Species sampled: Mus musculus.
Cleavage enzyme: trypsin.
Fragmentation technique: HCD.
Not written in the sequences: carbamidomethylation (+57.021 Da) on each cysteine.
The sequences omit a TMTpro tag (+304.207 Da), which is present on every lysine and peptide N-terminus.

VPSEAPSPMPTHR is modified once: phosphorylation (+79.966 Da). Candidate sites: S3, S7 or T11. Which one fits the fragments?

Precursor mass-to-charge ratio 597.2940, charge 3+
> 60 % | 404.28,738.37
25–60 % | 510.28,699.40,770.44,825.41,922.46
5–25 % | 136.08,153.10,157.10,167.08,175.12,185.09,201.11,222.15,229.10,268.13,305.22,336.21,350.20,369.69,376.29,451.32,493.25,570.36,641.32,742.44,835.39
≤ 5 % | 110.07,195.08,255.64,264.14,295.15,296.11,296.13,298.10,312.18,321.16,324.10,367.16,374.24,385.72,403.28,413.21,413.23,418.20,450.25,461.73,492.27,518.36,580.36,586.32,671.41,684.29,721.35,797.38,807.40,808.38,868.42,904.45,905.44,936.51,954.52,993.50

The ions y(7)++ at 413.21, y(7) at 825.41 and y(8) at 922.46 fit S3 and not S7. With the modification on S3 there is a fit to y(4) at 510.28, y(6) at 738.37 and y(8) at 922.46; with it on T11 there is not. Answer: S3 (VPS[Phospho]EAPSPMPTHR).

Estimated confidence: very high
Fragment matches: 404.28 b(1), 738.37 y(6), 510.28 y(4), 922.46 y(8), 770.44 b(5)-H3PO4, 699.40 b(4)-H3PO4, 825.41 y(7), 376.29 a(1), 369.69 y(6)++, 570.36 b(3)-H3PO4, 201.11 int. PM-CO, 157.10 int. PS-CO, 641.32 y(5), 185.09 int. PS, 175.12 y(1), 305.22 tag ion, 493.25 y(4)-NH3, 229.10 int. PM, 167.08 int. PS-H2O, 255.64 y(4)++, 413.21 y(7)++, 721.35 y(6)-NH3, 461.73 y(8)++, 904.45 y(8)-H2O, 868.42 b(5), 312.18 y(2), 797.38 b(4), 413.23 y(3), 954.52 b(7)-H3PO4, 905.44 y(8)-NH3, 492.27 y(4)-H2O, 295.15 y(2)-NH3, 808.38 b(12)++, 993.50 y(9), 110.07 imm. H, 321.16 y(5)++, 807.40 y(7)-H2O